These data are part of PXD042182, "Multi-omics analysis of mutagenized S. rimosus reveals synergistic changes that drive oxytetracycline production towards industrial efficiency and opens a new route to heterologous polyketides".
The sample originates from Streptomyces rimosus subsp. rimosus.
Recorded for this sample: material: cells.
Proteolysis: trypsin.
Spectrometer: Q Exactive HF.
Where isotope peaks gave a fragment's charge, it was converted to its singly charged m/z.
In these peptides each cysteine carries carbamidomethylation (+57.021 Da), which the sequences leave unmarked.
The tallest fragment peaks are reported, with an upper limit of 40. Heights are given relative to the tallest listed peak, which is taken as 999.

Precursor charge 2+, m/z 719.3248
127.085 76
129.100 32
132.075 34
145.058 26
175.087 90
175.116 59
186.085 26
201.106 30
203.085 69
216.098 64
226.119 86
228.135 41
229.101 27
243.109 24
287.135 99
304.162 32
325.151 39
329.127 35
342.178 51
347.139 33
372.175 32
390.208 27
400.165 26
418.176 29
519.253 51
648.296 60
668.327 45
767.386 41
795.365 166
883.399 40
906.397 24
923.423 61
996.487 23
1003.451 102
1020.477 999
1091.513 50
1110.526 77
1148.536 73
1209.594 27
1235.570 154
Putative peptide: AMSGAPQFEESQR, probability 99%
PTMs: none
Calculated mass: 1436.6354 Da
Share of listed intensity explained: 71%
Organism: Streptomyces rimosus
Observed mass: 1436.635 Da
Residues the ladder does not order: A1-M2, S11-R13
Peak annotations: {"a2": 175.087, "b2": 203.085, "internal SQ": 216.098, "internal PQ": 226.119, "b4-18": 329.127, "b4": 347.139, "y3": 390.208, "b5-18": 400.165, "b5": 418.176, "y4": 519.253, "y5": 648.296, "y6": 795.365, "y7-17": 906.397, "y7": 923.423, "y8-17": 1003.451, "y8": 1020.477, "y9": 1091.513, "y10": 1148.536, "y11": 1235.570}